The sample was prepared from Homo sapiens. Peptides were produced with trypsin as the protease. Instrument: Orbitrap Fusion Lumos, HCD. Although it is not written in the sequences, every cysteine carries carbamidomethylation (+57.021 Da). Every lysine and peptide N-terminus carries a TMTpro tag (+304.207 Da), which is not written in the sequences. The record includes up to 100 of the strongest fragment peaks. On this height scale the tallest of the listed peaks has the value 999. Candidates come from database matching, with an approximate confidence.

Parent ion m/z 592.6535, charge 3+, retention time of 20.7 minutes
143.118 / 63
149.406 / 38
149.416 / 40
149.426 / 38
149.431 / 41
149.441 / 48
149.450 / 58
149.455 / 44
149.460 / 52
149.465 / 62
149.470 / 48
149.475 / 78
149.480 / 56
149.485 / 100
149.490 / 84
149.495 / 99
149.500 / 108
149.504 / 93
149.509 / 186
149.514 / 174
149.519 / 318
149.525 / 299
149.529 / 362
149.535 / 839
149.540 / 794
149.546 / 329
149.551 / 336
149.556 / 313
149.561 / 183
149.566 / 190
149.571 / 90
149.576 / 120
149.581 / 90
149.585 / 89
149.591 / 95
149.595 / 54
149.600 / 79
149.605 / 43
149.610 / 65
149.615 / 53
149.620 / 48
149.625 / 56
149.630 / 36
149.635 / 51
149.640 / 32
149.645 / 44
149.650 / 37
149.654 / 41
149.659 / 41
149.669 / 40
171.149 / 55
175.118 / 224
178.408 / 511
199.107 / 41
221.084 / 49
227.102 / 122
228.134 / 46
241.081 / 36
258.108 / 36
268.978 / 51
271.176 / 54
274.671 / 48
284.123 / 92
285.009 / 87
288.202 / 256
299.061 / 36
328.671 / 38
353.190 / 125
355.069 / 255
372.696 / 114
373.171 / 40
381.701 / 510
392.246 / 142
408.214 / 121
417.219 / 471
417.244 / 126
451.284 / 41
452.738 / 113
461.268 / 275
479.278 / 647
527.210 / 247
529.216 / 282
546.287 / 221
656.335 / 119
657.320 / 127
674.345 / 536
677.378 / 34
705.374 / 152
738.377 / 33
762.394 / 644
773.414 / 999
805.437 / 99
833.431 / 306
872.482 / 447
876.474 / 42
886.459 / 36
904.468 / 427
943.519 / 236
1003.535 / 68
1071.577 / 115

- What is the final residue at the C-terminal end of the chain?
  It is arginine (R).

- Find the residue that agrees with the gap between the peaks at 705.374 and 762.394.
  The match is glycine (G): gap 57.020, residue mass 57.021.

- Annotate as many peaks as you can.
  175.12 = y1 +R | 288.20 = y2 +L | 417.24 = y3 +E | 546.29 = y4 +E | 674.35 = y5 +Q | 773.41 = y6 +V | 872.48 = y7 +V | 943.52 = y8 +A | 1071.58 = y10 +GA | 392.25 = b1 +S | 479.28 = b2 +S | 705.37 = b4 +PE | 762.39 = b5 +G | 833.43 = b6 +A | 904.47 = b7 +A | 1003.54 = b8 +V | 271.18 = y2-NH3 | 656.34 = y5-H2O | 657.32 = y5-NH3 | 328.67 = y5-H2O++ | 461.27 = b2-H2O | 886.46 = b7-H2O | 451.28 = a2 | 677.38 = a4 | 805.44 = a6 | 876.47 = a7 | 258.11 = internal EGA | 284.12 = internal PEG

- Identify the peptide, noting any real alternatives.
  1. SSPEGAAVVQEELR: near certain, 99%